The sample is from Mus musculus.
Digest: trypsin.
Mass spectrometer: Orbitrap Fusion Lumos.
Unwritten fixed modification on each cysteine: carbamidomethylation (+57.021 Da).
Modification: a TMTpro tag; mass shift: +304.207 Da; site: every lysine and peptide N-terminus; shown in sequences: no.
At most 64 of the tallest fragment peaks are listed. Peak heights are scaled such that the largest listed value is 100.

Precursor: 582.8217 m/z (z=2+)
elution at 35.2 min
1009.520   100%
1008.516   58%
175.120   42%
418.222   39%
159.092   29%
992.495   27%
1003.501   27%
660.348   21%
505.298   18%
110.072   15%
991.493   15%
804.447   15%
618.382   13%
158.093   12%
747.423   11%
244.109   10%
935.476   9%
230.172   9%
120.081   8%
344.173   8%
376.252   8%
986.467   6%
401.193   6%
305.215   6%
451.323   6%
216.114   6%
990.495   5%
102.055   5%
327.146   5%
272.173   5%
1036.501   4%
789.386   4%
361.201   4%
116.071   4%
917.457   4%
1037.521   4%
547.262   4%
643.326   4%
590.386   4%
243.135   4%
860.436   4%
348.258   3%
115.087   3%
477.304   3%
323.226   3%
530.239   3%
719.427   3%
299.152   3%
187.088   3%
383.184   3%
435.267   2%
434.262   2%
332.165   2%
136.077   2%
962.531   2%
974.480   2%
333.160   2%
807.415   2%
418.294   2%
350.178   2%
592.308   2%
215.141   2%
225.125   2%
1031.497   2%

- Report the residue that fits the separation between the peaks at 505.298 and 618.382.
  Gap 113.084: leucine or isoleucine (L/I), residue mass 113.084.

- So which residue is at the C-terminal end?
  R, arginine.

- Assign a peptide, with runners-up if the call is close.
  AELEGWR
Confidence: near certain, 99%
Other contenders: none

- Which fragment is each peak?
  175.120 y1 +R, 361.201 y2 +W, 418.222 y3 +G, 547.262 y4 +E, 660.348 y5 +L, 789.386 y6 +E, 376.252 b1 +A, 505.298 b2 +E, 618.382 b3 +L, 747.423 b4 +E, 804.447 b5 +G, 158.093 y1-NH3, 344.173 y2-NH3, 401.193 y3-NH3, 530.239 y4-NH3, 643.326 y5-NH3, 348.258 a1, 477.304 a2, 590.386 a3, 719.427 a4, 102.055 imm(E), 159.092 imm(W), 305.215 cleaved tag

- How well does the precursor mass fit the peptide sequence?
  The deviation from the calculated m/z of 582.8203 is +2.5 ppm.

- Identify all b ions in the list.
  b1, b2, b3, b4 and b5.

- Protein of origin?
  Sarcolemmal membrane-associated protein (Slmap, Q3URD3), residues 631 to 637.

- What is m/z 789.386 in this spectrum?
  It is y6 at m/z 789.386: the last 6 residues (ELEGWR), charge 1+.